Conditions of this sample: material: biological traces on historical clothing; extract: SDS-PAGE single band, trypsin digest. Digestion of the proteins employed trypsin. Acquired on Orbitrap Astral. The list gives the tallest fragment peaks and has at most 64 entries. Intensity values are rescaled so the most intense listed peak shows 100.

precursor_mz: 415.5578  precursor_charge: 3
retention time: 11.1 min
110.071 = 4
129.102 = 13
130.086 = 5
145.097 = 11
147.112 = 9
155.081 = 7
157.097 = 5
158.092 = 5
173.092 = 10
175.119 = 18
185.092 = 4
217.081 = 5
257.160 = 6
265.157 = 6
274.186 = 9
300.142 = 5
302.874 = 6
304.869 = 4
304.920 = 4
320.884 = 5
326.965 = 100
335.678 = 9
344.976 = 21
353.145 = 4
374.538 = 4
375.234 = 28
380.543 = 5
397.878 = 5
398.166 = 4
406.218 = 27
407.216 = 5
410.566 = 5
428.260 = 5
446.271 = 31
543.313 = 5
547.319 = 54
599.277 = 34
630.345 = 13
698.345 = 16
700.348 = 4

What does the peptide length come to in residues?
The peptide is 12 residues long.

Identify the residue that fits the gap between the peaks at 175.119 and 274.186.
The two peaks differ by 99.067; this matches valine (V), residue mass 99.068.

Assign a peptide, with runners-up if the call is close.
SPKNDGVTATVR [0.99]

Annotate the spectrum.
175.12 (y1), 274.19 (y2), 375.23 (y3), 446.27 (y4), 547.32 (y5), 185.09 (b2), 157.10 (b3^2+), 599.28 (b6), 300.14 (b6^2+), 698.35 (b7), 158.09 (y1-NH3), 257.16 (y2-NH3), 428.26 (y4-H2O), 265.16 (y5-H2O^2+), 145.10 (int. TA-CO), 155.08 (int. TA-H2O), 173.09 (int. TA)

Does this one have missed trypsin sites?
1 (after K3).